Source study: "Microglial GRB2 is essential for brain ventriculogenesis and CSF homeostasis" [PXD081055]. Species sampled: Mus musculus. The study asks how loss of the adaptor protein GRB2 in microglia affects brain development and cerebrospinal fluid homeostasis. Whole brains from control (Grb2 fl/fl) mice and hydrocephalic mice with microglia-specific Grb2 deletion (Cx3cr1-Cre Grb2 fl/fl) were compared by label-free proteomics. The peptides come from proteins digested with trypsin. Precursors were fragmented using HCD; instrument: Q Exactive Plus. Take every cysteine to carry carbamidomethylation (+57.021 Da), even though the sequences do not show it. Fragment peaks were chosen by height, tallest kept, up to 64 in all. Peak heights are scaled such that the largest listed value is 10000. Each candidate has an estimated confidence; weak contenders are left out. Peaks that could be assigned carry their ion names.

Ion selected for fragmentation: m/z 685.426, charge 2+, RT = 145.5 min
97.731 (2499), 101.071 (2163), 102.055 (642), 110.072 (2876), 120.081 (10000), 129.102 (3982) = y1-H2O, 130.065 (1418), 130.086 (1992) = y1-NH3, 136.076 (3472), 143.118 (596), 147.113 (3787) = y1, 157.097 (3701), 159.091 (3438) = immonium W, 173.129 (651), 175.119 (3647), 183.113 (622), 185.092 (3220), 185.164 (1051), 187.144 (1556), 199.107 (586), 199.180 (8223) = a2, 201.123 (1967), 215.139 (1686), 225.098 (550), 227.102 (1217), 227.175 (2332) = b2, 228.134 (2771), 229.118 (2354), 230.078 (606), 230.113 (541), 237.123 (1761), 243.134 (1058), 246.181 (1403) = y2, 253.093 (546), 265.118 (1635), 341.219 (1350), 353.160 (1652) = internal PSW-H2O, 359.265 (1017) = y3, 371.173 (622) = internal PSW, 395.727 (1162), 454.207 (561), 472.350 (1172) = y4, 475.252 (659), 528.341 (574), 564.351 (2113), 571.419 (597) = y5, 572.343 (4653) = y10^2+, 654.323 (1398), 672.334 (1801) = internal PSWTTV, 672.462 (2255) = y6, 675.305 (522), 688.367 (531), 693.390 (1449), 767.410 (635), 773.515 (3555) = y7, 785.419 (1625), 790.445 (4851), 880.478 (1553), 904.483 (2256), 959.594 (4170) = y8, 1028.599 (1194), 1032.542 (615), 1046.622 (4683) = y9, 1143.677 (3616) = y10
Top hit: LIPSWTTVILVK
Estimated confidence: confident, 99%
Not ruled out: none found
Chemical formula: C67H112N14O16; Cleavages seen: 10 of 11; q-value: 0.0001; From protein: Calcium/calmodulin-dependent protein kinase kinase 1 (Camkk1, Q8VBY2); Protein positions: 440-451; Observed mass: 1368.837 Da; Stretches of unproven order: none